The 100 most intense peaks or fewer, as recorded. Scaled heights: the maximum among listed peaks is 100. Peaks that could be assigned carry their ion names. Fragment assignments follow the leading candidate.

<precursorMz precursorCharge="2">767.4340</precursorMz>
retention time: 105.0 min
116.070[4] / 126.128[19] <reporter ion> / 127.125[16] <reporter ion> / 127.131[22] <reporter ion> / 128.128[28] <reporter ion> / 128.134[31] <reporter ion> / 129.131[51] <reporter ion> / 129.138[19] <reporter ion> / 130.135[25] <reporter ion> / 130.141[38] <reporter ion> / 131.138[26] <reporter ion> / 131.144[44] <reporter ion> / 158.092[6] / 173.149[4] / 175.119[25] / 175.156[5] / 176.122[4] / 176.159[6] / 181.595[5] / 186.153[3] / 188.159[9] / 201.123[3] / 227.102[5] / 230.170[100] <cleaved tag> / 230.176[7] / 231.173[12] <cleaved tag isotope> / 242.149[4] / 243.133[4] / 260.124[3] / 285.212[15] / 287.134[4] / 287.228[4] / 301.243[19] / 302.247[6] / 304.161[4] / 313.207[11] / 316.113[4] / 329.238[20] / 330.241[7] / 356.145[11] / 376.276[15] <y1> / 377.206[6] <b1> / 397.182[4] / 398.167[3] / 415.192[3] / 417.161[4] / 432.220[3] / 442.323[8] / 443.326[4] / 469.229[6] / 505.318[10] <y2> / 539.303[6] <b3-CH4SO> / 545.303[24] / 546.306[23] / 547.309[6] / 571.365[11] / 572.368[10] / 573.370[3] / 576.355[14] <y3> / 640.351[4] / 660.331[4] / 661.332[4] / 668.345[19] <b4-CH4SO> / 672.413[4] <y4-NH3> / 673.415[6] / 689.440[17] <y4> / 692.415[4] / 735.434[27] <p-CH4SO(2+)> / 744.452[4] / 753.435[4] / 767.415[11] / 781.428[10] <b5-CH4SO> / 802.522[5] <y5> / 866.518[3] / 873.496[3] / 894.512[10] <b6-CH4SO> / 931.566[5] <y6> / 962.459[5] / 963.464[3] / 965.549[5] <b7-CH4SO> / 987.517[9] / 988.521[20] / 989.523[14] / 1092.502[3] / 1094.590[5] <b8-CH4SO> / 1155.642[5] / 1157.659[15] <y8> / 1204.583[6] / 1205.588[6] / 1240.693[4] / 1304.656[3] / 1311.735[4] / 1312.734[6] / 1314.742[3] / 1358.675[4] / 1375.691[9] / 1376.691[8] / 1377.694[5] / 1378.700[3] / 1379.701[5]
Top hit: [TMT6plex]-M[Oxidation]PEEILAEK[TMT6plex] (0.90)
Monoisotopic mass: 1532.8526 Da
Bond coverage: 7 of 8
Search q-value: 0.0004
Precursor neutral mass: 1532.853 Da

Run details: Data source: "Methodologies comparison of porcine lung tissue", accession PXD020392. The material is from Sus scrofa domesticus. Recorded for this sample: material: lung tissue; tmt mix: control and hydrogen sulfide inhalation lung samples; fraction: fraction 4. Digest: trypsin. Run on Orbitrap Fusion Lumos, fragmented with HCD.